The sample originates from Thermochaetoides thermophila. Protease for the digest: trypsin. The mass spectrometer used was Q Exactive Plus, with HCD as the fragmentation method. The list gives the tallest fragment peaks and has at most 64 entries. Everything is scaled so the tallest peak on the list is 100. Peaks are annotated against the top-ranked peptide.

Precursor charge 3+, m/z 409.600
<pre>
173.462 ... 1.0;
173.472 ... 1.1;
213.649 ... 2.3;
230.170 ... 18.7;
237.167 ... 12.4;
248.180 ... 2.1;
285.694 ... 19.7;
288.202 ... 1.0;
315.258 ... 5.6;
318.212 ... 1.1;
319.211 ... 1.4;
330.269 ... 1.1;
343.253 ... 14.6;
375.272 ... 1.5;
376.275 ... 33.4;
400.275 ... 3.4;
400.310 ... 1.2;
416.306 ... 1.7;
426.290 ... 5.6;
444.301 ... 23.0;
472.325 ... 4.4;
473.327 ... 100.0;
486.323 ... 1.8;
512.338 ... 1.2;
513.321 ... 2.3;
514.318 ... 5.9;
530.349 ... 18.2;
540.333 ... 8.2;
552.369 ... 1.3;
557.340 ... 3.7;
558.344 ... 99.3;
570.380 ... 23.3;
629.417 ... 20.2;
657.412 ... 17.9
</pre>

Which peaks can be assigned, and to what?
376.275 (y1); 473.327 (y2); 237.167 (y2^2+); 570.380 (y3); 285.694 (y3^2+); 343.253 (b1); 444.301 (b2); 558.344 (b3); 657.412 (b4); 552.369 (y3-H2O); 426.290 (b2-H2O); 540.333 (b3-H2O); 315.258 (a1); 416.306 (a2); 530.349 (a3); 629.417 (a4); 230.170 (intact tag)

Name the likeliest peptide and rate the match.
[+229.1629]-LTNVPPK[+229.1629]
Estimated probability: 95%
Close rivals: none in contention

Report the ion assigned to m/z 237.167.
It is y2^2+ at m/z 237.167: the last 2 residues (PK), charge 2+.

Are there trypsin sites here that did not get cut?
The peptide contains none.